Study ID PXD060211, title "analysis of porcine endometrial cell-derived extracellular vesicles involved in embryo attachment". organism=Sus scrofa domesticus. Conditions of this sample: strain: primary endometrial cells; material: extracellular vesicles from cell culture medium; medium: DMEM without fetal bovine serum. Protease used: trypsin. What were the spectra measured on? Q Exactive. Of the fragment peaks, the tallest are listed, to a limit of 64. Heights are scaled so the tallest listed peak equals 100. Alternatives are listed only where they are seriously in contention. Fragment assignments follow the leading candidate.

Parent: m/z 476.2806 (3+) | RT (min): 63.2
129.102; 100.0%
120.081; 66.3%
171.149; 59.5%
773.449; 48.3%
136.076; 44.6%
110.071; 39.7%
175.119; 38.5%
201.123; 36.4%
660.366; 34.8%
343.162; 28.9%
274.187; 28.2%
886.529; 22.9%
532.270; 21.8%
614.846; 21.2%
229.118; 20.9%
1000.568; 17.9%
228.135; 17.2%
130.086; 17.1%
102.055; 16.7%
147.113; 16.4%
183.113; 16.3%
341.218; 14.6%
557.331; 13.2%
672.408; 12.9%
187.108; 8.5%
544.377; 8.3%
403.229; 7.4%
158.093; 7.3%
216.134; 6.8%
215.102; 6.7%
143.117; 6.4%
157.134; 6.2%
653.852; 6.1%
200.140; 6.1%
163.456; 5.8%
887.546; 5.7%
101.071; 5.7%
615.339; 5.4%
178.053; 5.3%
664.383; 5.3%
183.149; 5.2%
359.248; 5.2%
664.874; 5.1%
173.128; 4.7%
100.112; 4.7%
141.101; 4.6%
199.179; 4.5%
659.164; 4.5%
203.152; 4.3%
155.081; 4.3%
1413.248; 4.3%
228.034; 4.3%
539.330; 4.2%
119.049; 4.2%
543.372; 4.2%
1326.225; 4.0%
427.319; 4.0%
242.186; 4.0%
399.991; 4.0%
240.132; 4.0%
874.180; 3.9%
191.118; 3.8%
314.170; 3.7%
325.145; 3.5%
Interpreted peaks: 102.055: imm(E), 158.093: y1-NH3, 171.149: a2, 175.119: y1, 274.187: y2, 314.170: b3, 341.218: int. LNL, 343.162: int. DLN, 403.229: y3, 532.270: y4, 557.331: y9^2, 614.846: y10^2, 660.366: y5, 664.383: y11^2, 773.449: y6, 886.529: y7, 1000.568: y8
Suggested sequence: VVDLNLLKEEVR
Reliability: 0.99
Modifications: none | Elemental formula: C63H111N17O20 | Calculated mass: 1425.8191 Da | Mass error: +0.6 ppm | Matched intensity: 41% | Cleavages seen: 11 of 11 | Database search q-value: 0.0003 | Neutral mass: 1425.820 Da | Stretches of unproven order: none